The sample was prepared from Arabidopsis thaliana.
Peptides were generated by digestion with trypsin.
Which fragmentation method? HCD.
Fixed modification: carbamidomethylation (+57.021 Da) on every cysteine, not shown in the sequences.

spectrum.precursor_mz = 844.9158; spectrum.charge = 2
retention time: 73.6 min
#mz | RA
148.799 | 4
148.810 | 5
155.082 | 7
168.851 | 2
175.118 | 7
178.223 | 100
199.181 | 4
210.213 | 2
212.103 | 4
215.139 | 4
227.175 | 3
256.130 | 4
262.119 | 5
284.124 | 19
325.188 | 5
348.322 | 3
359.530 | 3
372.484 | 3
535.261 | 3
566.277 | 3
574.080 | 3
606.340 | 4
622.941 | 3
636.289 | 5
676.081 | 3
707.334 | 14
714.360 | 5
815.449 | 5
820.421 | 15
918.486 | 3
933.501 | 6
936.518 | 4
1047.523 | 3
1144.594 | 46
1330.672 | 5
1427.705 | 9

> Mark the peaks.
y1 +R (175.118) | y6 (636.289) | y7 +A (707.334) | y8 +L (820.421) | y9 +L (933.501) | y10 +N (1047.523) | y11 +P (1144.594) | y13 +GE (1330.672) | y14 +P (1427.705) | y14++ (714.360) | b2 +FN (262.119) | internal-PGE (284.124) | internal-PNL (325.188)

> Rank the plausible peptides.
FNPGEPNLLATSASDR
Conf.: high

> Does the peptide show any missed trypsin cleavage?
It has none.

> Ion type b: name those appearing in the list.
b2.

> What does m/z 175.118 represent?
The ion at m/z 175.118 is y1, corresponding to the last residue (R), charge 1+.

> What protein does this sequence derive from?
DDB1- and CUL4-associated factor 13 (AT9943_LOCUS16950, A0A7G2F4C7), residues 217 to 232; it is shared, with other genes numbering 4.